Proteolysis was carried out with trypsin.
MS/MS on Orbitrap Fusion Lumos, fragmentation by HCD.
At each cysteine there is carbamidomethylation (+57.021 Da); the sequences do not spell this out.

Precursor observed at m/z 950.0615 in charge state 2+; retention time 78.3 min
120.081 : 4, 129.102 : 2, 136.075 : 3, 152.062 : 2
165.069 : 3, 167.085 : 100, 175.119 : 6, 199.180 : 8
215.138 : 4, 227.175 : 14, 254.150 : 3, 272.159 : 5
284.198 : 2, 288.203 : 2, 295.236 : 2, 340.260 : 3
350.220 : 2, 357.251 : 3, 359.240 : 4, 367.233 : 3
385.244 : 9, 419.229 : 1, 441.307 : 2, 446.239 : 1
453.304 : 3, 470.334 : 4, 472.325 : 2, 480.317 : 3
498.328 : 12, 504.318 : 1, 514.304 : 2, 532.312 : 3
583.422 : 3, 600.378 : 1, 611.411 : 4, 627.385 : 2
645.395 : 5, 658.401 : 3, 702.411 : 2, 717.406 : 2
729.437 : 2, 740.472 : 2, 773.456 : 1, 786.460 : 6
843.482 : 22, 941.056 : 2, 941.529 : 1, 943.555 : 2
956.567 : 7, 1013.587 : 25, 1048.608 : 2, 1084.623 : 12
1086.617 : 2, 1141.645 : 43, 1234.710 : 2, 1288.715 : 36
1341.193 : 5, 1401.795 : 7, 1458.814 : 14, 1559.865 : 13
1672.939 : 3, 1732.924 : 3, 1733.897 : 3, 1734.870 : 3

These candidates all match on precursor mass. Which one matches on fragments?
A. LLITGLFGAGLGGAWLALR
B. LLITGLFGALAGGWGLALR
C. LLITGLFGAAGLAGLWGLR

A (LLITGLFGAGLGGAWLALR). b and y ions matched: 23 for A, 17 for B and 15 for C.

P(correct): 0.99
Matched peaks: 120.08 = imm(F); 175.12 = y1; 199.18 = a2; 215.14 = int IT; 227.18 = b2; 254.15 = int ITG-H2O; 272.16 = int ITG; 288.20 = y2; 340.26 = b3; 359.24 = y3; 385.24 = int LITG; 419.23 = int TGLF; 441.31 = b4; 470.33 = a5; 472.33 = y4; 480.32 = b5-H2O; 498.33 = b5; 611.41 = b6; 658.40 = y5; 729.44 = y6; 740.47 = b7-H2O; 786.46 = y7; 843.48 = y8; 941.06 = p-H2O++; 943.56 = b10; 956.57 = y9; 1013.59 = y10; 1084.62 = y11; 1141.65 = y12; 1288.72 = y13; 1401.80 = y14; 1458.81 = y15; 1559.87 = y16; 1672.94 = y17